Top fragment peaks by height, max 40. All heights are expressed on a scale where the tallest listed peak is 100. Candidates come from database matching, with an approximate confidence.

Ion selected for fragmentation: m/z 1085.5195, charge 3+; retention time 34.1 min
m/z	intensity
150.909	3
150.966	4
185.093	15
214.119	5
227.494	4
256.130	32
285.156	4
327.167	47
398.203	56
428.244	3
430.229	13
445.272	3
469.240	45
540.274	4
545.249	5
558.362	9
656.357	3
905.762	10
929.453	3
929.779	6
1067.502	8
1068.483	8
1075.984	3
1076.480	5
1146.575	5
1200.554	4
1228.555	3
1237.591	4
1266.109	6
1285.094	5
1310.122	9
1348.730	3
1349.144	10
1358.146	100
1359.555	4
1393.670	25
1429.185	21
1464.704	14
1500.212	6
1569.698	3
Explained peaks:
ion	m/z
b2	185.093
int AAA	214.119
b3	256.130
int AAAA	285.156
b4	327.167
b5	398.203
y4-NH3	428.244
y4	445.272
b6	469.240
b7	540.274
y5	558.362
y6-NH3	656.357
y10	1146.575
y22-NH3²⁺	1200.554
y23²⁺	1237.591
y24²⁺	1266.109
y26-H2O²⁺	1349.144
y26²⁺	1358.146
y27²⁺	1393.670
y28²⁺	1429.185
y29²⁺	1464.704
y30²⁺	1500.212
Top hit: (ac)-AAAAAAAPSGGGGGGEEERLEEKSEEQDLQGLK, probability 0.90
Modifications: acetylation on the N-terminus
Elemental formula: C133H216N40O55
Calculated mass: 3253.5335 Da
Error: +1.0 ppm
Source protein: Methyl-CpG-binding protein 2 (MECP2, A0AAA9RUJ0)
Species: Bos taurus
Observed mass: 3253.537 Da
Residues the ladder does not order: A1-A2, P8-S9, G11-K23, S24-D28, Q30-K33

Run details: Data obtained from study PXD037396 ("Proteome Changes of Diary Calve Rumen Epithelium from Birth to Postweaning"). The material is from Bos taurus. Protein digestion was performed with trypsin. Precursors were fragmented using HCD; instrument: Q Exactive HF.